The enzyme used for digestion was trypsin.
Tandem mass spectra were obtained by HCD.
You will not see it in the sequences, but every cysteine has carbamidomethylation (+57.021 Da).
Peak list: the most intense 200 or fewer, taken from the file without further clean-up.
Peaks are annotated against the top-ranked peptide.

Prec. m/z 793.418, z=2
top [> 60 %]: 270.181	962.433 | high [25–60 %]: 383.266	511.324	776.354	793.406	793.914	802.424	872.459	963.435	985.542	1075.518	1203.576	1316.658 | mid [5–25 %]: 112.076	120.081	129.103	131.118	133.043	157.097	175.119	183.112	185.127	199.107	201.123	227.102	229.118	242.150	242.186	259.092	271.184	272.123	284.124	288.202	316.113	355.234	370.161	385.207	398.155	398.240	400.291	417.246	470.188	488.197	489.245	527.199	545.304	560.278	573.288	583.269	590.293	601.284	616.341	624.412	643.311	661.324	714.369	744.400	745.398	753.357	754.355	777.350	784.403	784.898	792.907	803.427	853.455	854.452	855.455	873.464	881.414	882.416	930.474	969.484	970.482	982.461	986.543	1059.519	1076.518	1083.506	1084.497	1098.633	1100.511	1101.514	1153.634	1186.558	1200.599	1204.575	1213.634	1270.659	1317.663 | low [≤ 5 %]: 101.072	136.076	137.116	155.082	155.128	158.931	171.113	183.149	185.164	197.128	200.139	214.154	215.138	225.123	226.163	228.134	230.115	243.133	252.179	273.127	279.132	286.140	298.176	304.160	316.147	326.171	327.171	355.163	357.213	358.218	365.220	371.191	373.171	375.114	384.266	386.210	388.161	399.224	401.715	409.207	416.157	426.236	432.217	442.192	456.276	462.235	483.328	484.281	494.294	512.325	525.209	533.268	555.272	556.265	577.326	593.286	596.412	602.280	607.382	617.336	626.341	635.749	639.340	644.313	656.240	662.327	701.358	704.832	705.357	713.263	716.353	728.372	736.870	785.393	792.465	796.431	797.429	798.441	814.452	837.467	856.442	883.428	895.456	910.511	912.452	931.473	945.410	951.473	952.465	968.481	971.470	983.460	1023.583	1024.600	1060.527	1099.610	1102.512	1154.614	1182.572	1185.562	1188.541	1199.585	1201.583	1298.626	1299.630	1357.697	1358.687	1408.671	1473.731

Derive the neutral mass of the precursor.
Taking the proton mass 1.00728 off the m/z and then multiplying by 2 gives 1584.821 Da.

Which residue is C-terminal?
R = arginine.

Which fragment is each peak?
101.072,Imm-Q
175.119,y1
214.154,internal LQ-CO
230.115,internal TAG
242.150,internal LQ
242.186,a2
270.181,b2
271.184,b2 13C
304.160,y2
355.234,internal LQI
383.266,b3
384.266,b3 13C
432.217,y3
483.328,a4
489.245,y4
494.294,b4-NH3
511.324,b4
512.325,b4 13C
560.278,y5
593.286,y10-H2O++
596.412,a5
607.382,b5-NH3
624.412,b5
643.311,y6-H2O
644.313,y6-H2O 13C
661.324,y6
662.327,y6 13C
714.369,y12-NH3++
776.354,y7
945.410,y8-NH3
962.433,y8
963.435,y8 13C
1075.518,y9
1076.518,y9 13C
1154.614,b10
1185.562,y10-H2O
1186.558,y10-NH3
1203.576,y10
1204.575,y10 13C
1299.630,y11-NH3
1316.658,y11
1317.663,y11 13C

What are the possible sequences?
  (ac)-VKLQIWDTAGQER [0.99]

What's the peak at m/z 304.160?
At m/z 304.160: y2, corresponding to the last 2 residues (ER), charge 1+.

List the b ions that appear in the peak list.
b2, b3, b4, b5 and b10.

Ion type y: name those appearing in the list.
y1, y2, y3, y4, y5, y6, y7, y8, y9, y10 and y11.